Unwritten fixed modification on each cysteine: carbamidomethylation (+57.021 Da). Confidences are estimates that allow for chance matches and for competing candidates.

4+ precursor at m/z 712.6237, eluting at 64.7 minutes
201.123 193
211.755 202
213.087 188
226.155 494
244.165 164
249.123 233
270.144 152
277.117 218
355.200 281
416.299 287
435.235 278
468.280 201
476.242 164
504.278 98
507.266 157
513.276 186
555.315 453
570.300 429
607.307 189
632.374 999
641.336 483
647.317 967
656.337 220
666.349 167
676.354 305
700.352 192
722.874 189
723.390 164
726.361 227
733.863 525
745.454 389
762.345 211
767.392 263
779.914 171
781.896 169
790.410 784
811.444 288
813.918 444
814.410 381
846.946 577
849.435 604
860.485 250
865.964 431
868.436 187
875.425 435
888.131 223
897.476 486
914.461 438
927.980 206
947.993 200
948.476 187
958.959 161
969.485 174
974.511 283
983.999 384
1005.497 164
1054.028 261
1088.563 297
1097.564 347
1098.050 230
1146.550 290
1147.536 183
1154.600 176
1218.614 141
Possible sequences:
* SVPKEISPDTTLLDLQNNDISELRK with a sodium ion in place of a proton (+21.982 Da); the site is not settled - 90%
Protein: Biglycan (BGN, P21810)
Location: 83-107
Organism: Homo sapiens
Peak identities: 416.30 y3, 468.28 int(PKEI), 555.32 int(PKEIS), 632.37 y5, 723.39 b7-H2O, 733.86 y12++, 745.45 y6, 781.90 y13-NH3++, 790.41 y13++, 846.95 y14++, 860.49 y7, 897.48 y15++, 947.99 y16++, 974.51 y8, 1005.50 y17++, 1054.03 y18++, 1088.56 y9, 1097.56 y19++, 1218.61 y21++

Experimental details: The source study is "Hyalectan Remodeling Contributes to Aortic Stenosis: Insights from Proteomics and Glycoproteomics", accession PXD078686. Sample source (organism): Homo sapiens. Conditions of this sample: material: aortic valve leaflet; extract: 4 M guanidine hydrochloride extract (core matrisome), deglycosylated. Protein cleavage by trypsin. Setup: Q Exactive HF, HCD.